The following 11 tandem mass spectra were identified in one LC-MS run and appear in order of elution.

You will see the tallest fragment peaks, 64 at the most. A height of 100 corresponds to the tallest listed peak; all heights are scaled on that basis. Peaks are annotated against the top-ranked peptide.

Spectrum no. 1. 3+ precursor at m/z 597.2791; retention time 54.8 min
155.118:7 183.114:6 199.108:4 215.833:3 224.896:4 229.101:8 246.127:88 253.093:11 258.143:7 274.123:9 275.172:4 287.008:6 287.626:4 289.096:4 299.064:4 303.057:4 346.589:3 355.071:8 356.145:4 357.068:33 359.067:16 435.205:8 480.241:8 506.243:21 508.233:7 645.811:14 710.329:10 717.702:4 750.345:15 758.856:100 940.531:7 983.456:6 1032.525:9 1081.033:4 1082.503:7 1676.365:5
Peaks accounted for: a2+ (246.127); y2-NH3+ (258.143); b2+ (274.123); y2+ (275.172); internal C[Carbamidomethyl]Q (289.096); internal PEE (356.145); y3+ (435.205); y12+++ (506.243); y10++ (645.811); y11++ (710.329); y12-NH3++ (750.345); y12++ (758.856)
Peptide call: C[Carbamidomethyl]LPEEVNREEVC[Carbamidomethyl]QK [0.90]
Cleavages seen: 5 of 13
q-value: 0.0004
Precursor neutral mass: 1788.815 Da

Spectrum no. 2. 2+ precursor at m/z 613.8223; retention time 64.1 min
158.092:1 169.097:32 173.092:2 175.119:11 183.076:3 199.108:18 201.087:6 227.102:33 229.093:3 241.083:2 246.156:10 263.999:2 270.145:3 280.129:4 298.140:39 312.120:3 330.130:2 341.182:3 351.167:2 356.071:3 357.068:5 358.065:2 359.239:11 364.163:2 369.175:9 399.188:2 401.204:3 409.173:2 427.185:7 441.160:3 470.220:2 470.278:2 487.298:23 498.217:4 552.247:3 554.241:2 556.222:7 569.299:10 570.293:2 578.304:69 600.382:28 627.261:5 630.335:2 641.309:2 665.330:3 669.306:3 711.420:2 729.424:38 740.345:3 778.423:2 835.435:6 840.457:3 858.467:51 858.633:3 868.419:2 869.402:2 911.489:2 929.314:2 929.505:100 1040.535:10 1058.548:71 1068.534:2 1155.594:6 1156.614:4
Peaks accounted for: y1-NH3+ (158.092); b2+ (169.097); internal EA-CO (173.092); y1+ (175.119); internal EA-H2O (183.076); internal PE-CO (199.108); internal EA (201.087); internal PE (227.102); y2+ (246.156); a3+ (270.145); b3-H2O+ (280.129); b3+ (298.140); internal EAE-H2O (312.120); internal EAE (330.130); a4+ (341.182); b4-H2O+ (351.167); y3+ (359.239); b4+ (369.175); internal PEAE (427.185); a5+ (470.220); y4+ (487.298); b5+ (498.217); internal PEAEE (556.222); y10-H2O++ (569.299); y10++ (578.304); y5+ (600.382); b6+ (627.261); internal PEAEEI (669.306); y6-H2O+ (711.420); y6+ (729.424); b7+ (740.345); y7-H2O+ (840.457); y7+ (858.467); y8-H2O+ (911.489); y8+ (929.505); y9-H2O+ (1040.535); y9+ (1058.548); y10+ (1155.594)
Peptide call: APEAEEIQIAR [0.99]
Cleavages seen: 10 of 10
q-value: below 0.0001
Precursor neutral mass: 1225.630 Da

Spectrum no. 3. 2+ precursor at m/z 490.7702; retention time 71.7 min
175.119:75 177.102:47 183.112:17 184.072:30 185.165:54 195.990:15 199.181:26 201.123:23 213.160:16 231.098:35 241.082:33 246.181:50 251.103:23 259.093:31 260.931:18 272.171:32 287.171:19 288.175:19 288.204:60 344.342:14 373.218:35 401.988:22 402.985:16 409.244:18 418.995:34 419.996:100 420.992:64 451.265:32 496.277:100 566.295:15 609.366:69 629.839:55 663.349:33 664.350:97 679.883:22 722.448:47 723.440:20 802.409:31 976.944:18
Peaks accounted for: a2+ (231.098); b2-H2O+ (241.082); y2+ (246.181); b2+ (259.093); y3+ (409.244); y4+ (496.277); y5+ (609.366); y6+ (722.448)
Peptide call: EEIISYVK [0.99]
Cleavages seen: 5 of 7
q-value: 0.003
Precursor neutral mass: 979.526 Da

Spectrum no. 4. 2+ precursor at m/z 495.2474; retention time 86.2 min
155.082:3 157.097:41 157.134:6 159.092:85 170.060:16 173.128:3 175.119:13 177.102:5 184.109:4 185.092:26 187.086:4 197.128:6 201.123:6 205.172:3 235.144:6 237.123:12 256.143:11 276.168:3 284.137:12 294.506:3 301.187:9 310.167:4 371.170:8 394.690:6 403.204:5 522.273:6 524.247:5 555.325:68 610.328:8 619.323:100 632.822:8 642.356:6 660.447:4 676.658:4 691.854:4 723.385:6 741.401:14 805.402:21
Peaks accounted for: a2+ (157.097); Imm-W (159.092); y1+ (175.119); b2+ (185.092); internal PW-CO (256.143); internal PW (284.137); y5++ (310.167); b3+ (371.170); y6-NH3++ (394.690); y6++ (403.204); y4+ (522.273); y5-CH4SO+ (555.325); y5+ (619.323); y6-CH4SO+ (741.401); y6+ (805.402)
Peptide call: SPWPSM[Oxidation]LR [0.98]
Cleavages seen: 4 of 7
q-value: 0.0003
Precursor neutral mass: 988.480 Da

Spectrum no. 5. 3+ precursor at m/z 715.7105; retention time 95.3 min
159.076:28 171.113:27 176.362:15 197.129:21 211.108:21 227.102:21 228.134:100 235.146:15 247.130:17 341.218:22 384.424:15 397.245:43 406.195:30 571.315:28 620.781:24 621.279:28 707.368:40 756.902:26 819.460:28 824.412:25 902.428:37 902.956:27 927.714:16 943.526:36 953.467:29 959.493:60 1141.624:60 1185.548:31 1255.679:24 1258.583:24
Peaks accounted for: internal SA (159.076); internal LG (171.113); b2-NH3+ (211.108); b2+ (228.134); b3+ (341.218); internal LEY (406.195); y11++ (571.315); y14++ (707.368); y15++ (756.902); y17++ (902.956); y9+ (943.526); y18++ (959.493); y11+ (1141.624); y12+ (1255.679)
Peptide call: VQLEYVSANPTGPLHLGHGR [0.90]
Cleavages seen: 7 of 19
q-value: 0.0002
Precursor neutral mass: 2144.110 Da

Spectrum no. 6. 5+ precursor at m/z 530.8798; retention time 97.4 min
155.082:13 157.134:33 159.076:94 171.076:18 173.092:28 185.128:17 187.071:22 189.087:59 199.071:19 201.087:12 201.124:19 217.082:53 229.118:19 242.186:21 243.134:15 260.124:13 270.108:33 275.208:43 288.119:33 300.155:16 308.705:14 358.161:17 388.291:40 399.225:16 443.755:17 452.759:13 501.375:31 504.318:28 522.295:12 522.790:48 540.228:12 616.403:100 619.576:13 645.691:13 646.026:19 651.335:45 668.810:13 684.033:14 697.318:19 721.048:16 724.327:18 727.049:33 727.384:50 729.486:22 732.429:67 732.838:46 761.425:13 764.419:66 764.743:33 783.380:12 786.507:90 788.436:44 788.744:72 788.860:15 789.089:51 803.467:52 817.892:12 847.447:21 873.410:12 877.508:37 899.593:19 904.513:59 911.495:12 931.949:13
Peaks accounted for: b2+ (159.076); a3+ (260.124); b3-H2O+ (270.108); y2+ (275.208); b3+ (288.119); y5++ (308.705); internal LED (358.161); y3+ (388.291); internal LGID (399.225); y4+ (501.375); y5+ (616.403); y17+++ (645.691); y17+++ M+1 (646.026); y18+++ (684.033); y19+++ (727.049); y19+++ M+1 (727.384); y6+ (729.486); y13++ (761.425); y20+++ (764.743); y7+ (786.507); y15++ (847.447); y8+ (899.593); y16++ (911.495)
Peptide call: ASEALEDLKGDNHDQQLGIDIIKK [0.99]
Cleavages seen: 16 of 23
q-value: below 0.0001
Precursor neutral mass: 2649.363 Da
Likely co-fragmented peptide: SATADLPLFK [z=2] - y4+ (504.318); y6+ (732.429); y7+ (803.467); y8+ (904.513)

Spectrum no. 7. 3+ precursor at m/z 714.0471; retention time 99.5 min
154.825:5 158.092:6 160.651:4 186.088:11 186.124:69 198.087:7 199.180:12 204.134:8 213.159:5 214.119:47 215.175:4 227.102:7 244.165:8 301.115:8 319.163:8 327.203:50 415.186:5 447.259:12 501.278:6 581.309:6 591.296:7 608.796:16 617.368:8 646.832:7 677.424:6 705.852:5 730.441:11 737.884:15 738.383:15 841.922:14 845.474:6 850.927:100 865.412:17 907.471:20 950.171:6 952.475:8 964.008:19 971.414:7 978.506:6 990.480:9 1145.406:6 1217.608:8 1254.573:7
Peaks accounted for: a2+ (186.124); y2+ (204.134); internal VL (213.159); b2+ (214.119); internal PE (227.102); y3+ (319.163); b3+ (327.203); y4+ (447.259); y6+ (617.368); b12++ (705.852); y7+ (730.441); y13++ (737.884); y13++ M+1 (738.383); y15-H2O++ (841.922); y8+ (845.474); y15++ (850.927); y16++ (907.471); y17++ (964.008); y11+ (1217.608)
Peptide call: NVLIPEKEGEWDIAVKDGK [0.99]
Cleavages seen: 11 of 18
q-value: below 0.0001
Precursor neutral mass: 2139.119 Da

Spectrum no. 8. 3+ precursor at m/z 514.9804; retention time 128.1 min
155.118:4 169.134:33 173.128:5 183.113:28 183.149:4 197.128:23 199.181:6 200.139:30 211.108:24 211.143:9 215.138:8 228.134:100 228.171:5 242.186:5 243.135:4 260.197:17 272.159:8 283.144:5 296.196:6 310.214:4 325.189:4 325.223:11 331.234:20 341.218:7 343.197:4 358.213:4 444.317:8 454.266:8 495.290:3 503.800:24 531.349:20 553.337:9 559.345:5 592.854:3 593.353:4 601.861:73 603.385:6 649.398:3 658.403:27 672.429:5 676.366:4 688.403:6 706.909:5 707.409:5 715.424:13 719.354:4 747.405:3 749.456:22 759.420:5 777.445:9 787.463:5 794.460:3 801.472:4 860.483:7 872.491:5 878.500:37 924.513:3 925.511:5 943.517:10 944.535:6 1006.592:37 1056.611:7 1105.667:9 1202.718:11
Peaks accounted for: internal PV-CO (169.134); internal LP-CO (183.149); internal PV (197.128); a2+ (200.139); b2-NH3+ (211.108); internal LP (211.143); b2+ (228.134); internal VK (228.171); y2-H2O+ (242.186); y2+ (260.197); internal ASI (272.159); internal LPV (310.214); internal NLP (325.189); internal PVK (325.223); y3+ (331.234); b3+ (341.218); internal ASIA (343.197); y4+ (444.317); internal PVKE (454.266); y9-NH3++ (495.290); y9++ (503.800); y5+ (531.349); y10++ (553.337); y11-H2O++ (592.854); y11-NH3++ (593.353); y11++ (601.861); y12-H2O++ (649.398); y12++ (658.403); y13-NH3++ (706.909); y13-NH3++ M+1 (707.409); y13++ (715.424); y7+ (749.456); b7-NH3+ (777.445); y8-H2O+ (860.483); y8+ (878.500); b8-NH3+ (924.513); y9+ (1006.592); y10+ (1105.667); y11+ (1202.718)
Peptide call: LNLPVKEFASIALK [0.99]
Cleavages seen: 11 of 13
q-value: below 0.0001
Precursor neutral mass: 1541.919 Da

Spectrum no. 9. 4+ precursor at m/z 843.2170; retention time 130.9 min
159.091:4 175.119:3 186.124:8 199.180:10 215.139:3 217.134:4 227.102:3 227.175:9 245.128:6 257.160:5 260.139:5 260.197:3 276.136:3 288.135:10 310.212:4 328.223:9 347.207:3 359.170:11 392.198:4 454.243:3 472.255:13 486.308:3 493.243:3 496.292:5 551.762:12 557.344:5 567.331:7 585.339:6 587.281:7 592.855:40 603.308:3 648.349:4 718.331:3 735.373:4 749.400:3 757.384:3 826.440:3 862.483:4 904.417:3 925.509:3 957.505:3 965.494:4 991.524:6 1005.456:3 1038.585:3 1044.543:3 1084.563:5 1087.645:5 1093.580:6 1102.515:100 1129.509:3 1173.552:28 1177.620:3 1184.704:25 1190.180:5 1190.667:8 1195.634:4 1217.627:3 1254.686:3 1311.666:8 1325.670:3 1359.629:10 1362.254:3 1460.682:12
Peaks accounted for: b3+ (257.160); y2+ (260.197); y5++ (310.212); internal PFF (392.198); internal PFFT (493.243); y11++ (592.855); b6+ (648.349); internal PFFTIE (735.373); b7+ (749.400); b8+ (862.483); b9+ (991.524); b20-H2O++ (1084.563); y10+ (1087.645); b20++ (1093.580); y11+ (1184.704); y22++ (1190.180); b11+ (1217.627); y23++ (1254.686)
Peptide call: AGKPFFTIEPEIVDKDGNKVPPNTVGFLVIK [0.90]
Cleavages seen: 10 of 30
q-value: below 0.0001
Precursor neutral mass: 3368.839 Da
Likely co-fragmented peptide: LITWAPTWDEAVER [z=2] - y1+ (175.119); b2+ (227.175); b3+ (328.223); b5+ (585.339); y5+ (603.308); y7+ (904.417); y9+ (1102.515); y10+ (1173.552); y11+ (1359.629); y12+ (1460.682)

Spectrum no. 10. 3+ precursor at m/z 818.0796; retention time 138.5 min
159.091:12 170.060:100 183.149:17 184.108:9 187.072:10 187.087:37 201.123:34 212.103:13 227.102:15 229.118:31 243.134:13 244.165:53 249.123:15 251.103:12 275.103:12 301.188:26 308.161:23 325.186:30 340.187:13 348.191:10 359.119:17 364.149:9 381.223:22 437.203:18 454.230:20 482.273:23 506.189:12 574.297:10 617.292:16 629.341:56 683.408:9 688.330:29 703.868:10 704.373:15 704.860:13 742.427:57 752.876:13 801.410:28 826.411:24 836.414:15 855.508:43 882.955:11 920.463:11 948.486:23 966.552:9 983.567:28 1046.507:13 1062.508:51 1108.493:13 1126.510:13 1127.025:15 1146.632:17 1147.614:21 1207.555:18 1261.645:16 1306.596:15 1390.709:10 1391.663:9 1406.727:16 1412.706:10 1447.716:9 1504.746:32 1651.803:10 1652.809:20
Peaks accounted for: a2+ (184.108); internal GE (187.072); b2+ (212.103); internal IE (243.134); y2+ (244.165); internal FT (249.123); b3-NH3+ (308.161); b3+ (325.186); internal PIE (340.187); internal YAL (348.191); internal GGED (359.119); internal EYA (364.149); y3+ (381.223); b4-NH3+ (437.203); b4+ (454.230); y4+ (482.273); b5+ (617.292); y5+ (629.341); b6+ (688.330); y6+ (742.427); y13++ (752.876); b7+ (801.410); y14++ (826.411); y7+ (855.508); y15++ (882.955); b8+ (948.486); y8-NH3+ (966.552); y8+ (983.567); b10+ (1062.508); y9+ (1146.632); y10+ (1261.645); b12+ (1306.596); y11+ (1390.709); y12+ (1447.716); y13+ (1504.746); y14+ (1651.803)
Peptide call: NPIEYALFGGEDYQLLFTHPK [0.99]
Cleavages seen: 18 of 20
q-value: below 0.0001
Precursor neutral mass: 2451.217 Da

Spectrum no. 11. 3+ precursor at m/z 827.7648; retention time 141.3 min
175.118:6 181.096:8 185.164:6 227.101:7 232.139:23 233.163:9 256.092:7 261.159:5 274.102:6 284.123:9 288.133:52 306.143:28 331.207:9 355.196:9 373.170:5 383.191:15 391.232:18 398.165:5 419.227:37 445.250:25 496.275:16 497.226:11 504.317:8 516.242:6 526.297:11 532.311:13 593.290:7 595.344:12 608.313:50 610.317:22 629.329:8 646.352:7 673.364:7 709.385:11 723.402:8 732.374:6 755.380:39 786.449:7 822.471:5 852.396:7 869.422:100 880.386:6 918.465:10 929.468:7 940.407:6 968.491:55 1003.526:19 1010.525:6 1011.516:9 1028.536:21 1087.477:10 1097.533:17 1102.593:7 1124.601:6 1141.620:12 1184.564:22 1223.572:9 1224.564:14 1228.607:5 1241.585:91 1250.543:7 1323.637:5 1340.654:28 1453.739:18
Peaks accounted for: y1+ (175.118); internal PE (227.101); y2+ (232.139); internal FI-CO (233.163); internal GSE-H2O (256.092); internal FI (261.159); internal GSE (274.102); internal PEG (284.123); b3-H2O+ (288.133); b3+ (306.143); y3+ (331.207); internal VGSE (373.170); internal PEGV (383.191); a4+ (391.232); internal NPEG (398.165); b4+ (419.227); y4+ (445.250); internal PEGVL (496.275); a5+ (504.317); b5+ (532.311); internal PEGVLV (595.344); y5+ (608.313); b6-NH3+ (629.329); b6+ (646.352); y6+ (755.380); y7-NH3+ (852.396); y7+ (869.422); y17++ (918.465); b9+ (929.468); y8+ (968.491); b10-H2O+ (1010.525); b10-NH3+ (1011.516); b10+ (1028.536); y9+ (1097.533); b11-NH3+ (1124.601); b11+ (1141.620); y10+ (1184.564); y11-H2O+ (1223.572); y11-NH3+ (1224.564); y11+ (1241.585); y12-NH3+ (1323.637); y12+ (1340.654); y13+ (1453.739)
Peptide call: GTFIINPEGVLVGSEVNFYNVGR [0.99]
Cleavages seen: 18 of 22
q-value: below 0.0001
Precursor neutral mass: 2480.273 Da

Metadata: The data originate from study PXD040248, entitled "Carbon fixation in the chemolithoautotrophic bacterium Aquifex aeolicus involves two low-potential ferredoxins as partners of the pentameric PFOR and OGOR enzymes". The sample originates from Aquifex aeolicus. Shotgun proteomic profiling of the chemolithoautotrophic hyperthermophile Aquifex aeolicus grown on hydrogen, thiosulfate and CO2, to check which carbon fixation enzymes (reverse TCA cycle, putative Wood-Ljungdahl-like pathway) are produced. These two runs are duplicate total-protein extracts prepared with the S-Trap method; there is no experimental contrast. Sample details: strain: VF5; material: cells; medium: SME mineral medium with H2/CO2 and thiosulfate; time: late exponential phase; extract: soluble fraction. Proteolysis: trypsin. Fragmentation by HCD; spectra measured on Q Exactive.